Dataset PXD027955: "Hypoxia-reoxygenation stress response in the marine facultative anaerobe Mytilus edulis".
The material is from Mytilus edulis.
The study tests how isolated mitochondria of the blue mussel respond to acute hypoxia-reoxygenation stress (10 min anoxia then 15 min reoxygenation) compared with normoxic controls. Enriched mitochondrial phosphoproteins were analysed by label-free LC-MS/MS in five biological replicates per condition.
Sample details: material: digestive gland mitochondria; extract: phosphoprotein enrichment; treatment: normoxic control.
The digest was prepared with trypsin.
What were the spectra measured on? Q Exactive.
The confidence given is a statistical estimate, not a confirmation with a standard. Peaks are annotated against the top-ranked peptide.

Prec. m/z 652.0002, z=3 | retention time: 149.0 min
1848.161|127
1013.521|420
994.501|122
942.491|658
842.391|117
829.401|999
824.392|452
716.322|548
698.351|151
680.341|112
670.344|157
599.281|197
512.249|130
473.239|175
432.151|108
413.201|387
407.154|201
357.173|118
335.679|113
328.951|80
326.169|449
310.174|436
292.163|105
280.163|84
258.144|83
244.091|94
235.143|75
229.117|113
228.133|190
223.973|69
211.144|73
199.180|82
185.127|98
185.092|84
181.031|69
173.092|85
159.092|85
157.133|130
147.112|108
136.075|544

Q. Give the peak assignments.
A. {"immonium Y": 136.075, "y(1)": 147.112, "AI-CO internal": 157.133, "immonium W": 159.092, "b(2)": 185.092, "AI internal": 185.127, "PL internal": 211.144, "LN internal": 228.133, "LD internal": 229.117, "NE internal": 244.091, "SVA internal": 258.144, "b(3)-H2O": 280.163, "y(2)-H2O": 292.163, "y(2)": 310.174, "PLD internal": 326.169, "LNE internal": 357.173, "NEY internal": 407.154, "b(4)": 413.201, "y(3)": 473.239, "PLDW internal": 512.249, "b(5)": 599.281, "b(6)-H2O": 680.341, "b(6)": 698.351, "y(5)": 716.322, "b(8)-H2O": 824.392, "y(6)": 829.401, "b(8)": 842.391, "y(7)": 942.491, "b(10)-H2O": 994.501, "y(8)": 1013.521}

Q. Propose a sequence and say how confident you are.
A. SPLDWVGSVAILNEYYK
Probability correct: 0.99
Not ruled out: none found

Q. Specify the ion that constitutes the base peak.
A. The signal at m/z 829.401 corresponds to y(6), namely the last 6 residues (LNEYYK), charge 1+.

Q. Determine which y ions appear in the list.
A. y1, y2, y3, y5, y6, y7 and y8.

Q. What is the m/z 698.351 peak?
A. m/z 698.351 is b(6): the first 6 residues (SPLDWV), charge 1+.